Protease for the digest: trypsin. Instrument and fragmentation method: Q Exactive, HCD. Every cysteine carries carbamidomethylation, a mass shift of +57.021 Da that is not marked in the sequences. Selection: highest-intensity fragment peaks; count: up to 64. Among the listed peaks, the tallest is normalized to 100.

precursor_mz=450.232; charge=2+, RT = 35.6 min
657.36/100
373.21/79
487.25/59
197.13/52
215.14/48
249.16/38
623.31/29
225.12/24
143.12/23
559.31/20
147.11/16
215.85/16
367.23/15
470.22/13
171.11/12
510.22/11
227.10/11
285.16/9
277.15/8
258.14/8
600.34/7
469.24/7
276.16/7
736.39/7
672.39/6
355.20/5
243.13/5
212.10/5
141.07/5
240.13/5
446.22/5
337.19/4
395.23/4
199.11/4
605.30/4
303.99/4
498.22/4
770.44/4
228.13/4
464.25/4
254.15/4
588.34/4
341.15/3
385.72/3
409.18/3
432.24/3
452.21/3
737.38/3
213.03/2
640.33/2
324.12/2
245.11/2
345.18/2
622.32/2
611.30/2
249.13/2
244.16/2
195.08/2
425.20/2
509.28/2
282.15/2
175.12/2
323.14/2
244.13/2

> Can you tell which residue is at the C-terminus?
Lysine, symbol K.

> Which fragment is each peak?
ion	m/z
y1	147.11
y3	409.18
y4	510.22
y5	623.31
y6	736.39
b2	277.15
y2-NH3	245.11
y3-CH4SO	345.18
y4-CH4SO	446.22
y5-CH4SO	559.31
y5-H2O	605.30
y6-CH4SO	672.39
a2	249.16

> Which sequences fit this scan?
YLLTM(+15.99)DK
Estimated confidence: almost certain
Probably mixed in: ELGLNPEK (2+, m/z 450.25): b2 243.13, y2 276.16, y3 373.21, y4 487.25, y5 600.34, y6 657.36, y7 770.44